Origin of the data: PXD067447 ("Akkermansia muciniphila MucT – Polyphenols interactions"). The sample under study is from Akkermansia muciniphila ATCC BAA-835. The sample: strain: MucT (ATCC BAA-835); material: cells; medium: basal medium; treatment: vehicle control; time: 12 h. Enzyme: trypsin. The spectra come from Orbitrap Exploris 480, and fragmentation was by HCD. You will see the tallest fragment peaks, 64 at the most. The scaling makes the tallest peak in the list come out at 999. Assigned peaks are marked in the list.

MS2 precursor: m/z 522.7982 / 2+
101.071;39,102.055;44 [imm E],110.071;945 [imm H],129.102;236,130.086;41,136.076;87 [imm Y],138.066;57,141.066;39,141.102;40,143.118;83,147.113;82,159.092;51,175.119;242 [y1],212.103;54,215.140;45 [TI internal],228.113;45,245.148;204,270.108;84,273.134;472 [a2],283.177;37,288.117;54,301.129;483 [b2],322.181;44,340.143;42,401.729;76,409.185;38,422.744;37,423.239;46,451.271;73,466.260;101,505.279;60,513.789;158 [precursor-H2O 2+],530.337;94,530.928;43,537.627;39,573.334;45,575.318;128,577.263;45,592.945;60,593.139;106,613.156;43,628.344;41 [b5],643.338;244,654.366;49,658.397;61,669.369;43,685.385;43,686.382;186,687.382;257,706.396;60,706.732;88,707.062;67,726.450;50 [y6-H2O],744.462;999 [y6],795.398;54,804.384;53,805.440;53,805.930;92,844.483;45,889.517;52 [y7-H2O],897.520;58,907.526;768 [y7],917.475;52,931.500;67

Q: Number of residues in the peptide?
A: It contains 8 residues.

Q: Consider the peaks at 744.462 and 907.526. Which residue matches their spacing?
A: The residue matching the gap of 163.064 is tyrosine (Y), residue mass 163.063.

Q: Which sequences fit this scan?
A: HYTILIER [confident, 99%]

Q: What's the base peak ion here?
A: The ion y6 gives the peak at m/z 744.462; it corresponds to the last 6 residues (TILIER), charge 1+.

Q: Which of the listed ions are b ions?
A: b2 and b5.